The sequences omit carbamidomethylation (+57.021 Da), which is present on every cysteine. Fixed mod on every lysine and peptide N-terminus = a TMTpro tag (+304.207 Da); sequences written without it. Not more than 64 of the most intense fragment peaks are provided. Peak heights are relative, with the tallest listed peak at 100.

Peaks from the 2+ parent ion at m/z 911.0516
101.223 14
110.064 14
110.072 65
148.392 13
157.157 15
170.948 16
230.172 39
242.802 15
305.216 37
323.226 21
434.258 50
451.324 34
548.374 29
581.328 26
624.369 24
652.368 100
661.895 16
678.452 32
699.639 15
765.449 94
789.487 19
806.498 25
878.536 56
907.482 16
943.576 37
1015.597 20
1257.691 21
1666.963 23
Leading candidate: EFAILHQNLK
How sure: 99%
PTMs: only the fixed ones; Formula: C72[13C]14H139N17[15N]4O21; Share of listed intensity explained: 72%; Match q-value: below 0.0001; Organism: Mus musculus
Matched peaks: 652.368 = b3; 765.449 = b4; 110.072 = imm. H; 878.536 = b5; 434.258 = b1; 943.576 = y5; 305.216 = tag ion; 451.324 = y1; 678.452 = y3; 581.328 = b2; 806.498 = y4; 624.369 = a3; 1257.691 = b8; 1015.597 = b6; 789.487 = y4-17

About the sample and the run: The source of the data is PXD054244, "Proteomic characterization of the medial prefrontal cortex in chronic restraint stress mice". Sample organism: Mus musculus. Recorded for this sample: material: medial prefrontal cortex. Cleaved with trypsin. These spectra were measured on Orbitrap Fusion Lumos.